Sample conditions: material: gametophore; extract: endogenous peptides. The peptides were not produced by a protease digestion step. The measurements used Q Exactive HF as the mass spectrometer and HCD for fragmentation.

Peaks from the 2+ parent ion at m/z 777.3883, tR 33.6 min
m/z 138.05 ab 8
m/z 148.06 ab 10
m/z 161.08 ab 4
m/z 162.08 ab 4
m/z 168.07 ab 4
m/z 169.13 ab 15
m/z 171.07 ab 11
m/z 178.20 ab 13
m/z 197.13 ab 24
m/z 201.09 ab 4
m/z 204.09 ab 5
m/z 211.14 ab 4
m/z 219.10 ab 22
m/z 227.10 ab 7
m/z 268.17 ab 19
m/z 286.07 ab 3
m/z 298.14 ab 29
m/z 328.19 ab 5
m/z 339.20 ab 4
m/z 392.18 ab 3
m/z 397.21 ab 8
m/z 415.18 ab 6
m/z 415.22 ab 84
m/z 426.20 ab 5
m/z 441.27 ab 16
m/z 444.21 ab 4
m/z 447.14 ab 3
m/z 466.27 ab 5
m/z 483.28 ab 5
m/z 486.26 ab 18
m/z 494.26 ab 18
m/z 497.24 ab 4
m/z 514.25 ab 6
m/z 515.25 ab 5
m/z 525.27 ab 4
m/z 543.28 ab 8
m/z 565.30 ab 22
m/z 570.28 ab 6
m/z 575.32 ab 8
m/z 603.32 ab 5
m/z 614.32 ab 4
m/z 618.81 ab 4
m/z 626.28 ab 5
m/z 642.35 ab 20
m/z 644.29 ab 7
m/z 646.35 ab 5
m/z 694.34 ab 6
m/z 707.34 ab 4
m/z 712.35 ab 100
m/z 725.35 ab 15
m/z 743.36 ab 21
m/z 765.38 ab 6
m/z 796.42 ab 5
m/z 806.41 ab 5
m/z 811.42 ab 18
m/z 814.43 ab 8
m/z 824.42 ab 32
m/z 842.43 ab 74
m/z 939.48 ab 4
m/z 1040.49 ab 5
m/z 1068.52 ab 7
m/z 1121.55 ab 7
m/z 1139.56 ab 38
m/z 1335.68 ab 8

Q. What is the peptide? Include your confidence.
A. EAKDAEVVPEAPVAE 0.99

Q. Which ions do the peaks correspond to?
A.
y1+ 148.06
int VP-CO 169.13
int VP 197.13
b2+ 201.09
y2+ 219.10
int PE 227.10
int APV 268.17
int PEA 298.14
int EVV 328.19
int APVA 339.20
y4-H2O+ 397.21
int DAEV 415.18
y4+ 415.22
b4-H2O+ 426.20
b4+ 444.21
y5+ 486.26
int PEAPV 494.26
b5-H2O+ 497.24
b5+ 515.25
int PEAPVA 565.30
b11++ 570.28
b12++ 618.81
b6-H2O+ 626.28
b6+ 644.29
y7-H2O+ 694.34
y7+ 712.35
b7-H2O+ 725.35
b7+ 743.36
y8+ 811.42
a8+ 814.43
b8-H2O+ 824.42
b8+ 842.43
b9+ 939.48
b10+ 1068.52
b11-H2O+ 1121.55
b11+ 1139.56
b13+ 1335.68

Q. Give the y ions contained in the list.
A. y1, y2, y4, y5, y7 and y8.